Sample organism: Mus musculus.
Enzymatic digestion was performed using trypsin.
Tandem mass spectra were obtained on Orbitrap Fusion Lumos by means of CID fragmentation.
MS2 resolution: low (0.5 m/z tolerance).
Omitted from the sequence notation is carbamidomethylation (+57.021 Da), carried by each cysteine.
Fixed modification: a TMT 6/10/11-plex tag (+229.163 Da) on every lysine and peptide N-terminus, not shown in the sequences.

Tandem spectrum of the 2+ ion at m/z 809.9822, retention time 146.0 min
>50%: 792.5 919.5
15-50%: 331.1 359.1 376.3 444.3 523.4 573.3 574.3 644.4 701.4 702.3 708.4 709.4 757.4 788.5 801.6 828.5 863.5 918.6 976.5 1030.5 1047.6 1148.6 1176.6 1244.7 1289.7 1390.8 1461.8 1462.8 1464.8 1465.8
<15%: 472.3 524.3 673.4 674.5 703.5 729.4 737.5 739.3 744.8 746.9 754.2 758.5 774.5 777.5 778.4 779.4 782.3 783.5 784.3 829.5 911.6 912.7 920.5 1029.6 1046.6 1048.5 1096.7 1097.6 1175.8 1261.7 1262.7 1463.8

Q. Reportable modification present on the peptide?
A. No, none to report.

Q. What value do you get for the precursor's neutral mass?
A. It comes to 1617.950 Da, via (m/z − 1.00728) × 2.

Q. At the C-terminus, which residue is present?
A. K = lysine.

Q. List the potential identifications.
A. TLEQPLGQFK
Chance of being right: 99%

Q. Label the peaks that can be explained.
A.
b1	331.1
y1	376.3
b2	444.3
y2	523.4
b3	573.3
a4	673.4
b4	701.4
y4	708.4
b6	911.6
y6	918.6
y7-NH3	1029.6
y7	1046.6
b8	1096.7
y8	1175.8

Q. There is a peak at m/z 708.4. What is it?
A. The ion observed at m/z 708.4 is y4. It represents the last 4 residues (GQFK), charge 1+.

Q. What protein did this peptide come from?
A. Uroplakin-3b-like protein 1 (Upk3bl1, Q9D701), residues 51 to 60; the same sequence is also encoded elsewhere (other genes: 1).

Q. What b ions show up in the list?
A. b1, b2, b3, b4, b6 and b8.

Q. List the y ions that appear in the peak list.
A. y1, y2, y4, y6, y7 and y8.